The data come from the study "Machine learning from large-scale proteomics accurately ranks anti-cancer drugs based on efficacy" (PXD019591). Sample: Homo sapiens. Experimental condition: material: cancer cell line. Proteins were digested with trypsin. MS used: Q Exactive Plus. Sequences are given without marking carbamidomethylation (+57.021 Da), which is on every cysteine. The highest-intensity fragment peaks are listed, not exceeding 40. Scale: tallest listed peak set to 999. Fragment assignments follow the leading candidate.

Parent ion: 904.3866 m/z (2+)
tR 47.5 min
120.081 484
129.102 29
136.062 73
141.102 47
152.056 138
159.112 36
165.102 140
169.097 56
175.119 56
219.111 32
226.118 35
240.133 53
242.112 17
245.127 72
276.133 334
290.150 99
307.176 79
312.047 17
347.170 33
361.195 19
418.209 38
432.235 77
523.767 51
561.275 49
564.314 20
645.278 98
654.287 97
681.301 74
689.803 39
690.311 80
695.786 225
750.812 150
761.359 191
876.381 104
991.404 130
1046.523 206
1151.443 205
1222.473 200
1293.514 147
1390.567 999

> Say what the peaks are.
imm F	120.081
PA-CO internal	141.102
PA internal	169.097
y1	175.119
AF internal	219.111
QP internal	226.118
PAA internal	240.133
FQ internal	276.133
b3	290.150
AFQ internal	347.170
y2	361.195
b4	418.209
y3	432.235
y4	561.275
y5	690.311
y12²⁺	695.786
y13-H2O²⁺	750.812
y6	761.359
y7	876.381
y8	991.404
y9	1151.443
y10	1222.473
y11	1293.514
y12	1390.567

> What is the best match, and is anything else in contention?
#1 AAFQPAACDDAEEAWR: 99%

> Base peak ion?
At m/z 1390.567 the ion is y12, which denotes the last 12 residues (PAACDDAEEAWR), charge 1+.

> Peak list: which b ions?
b3 and b4.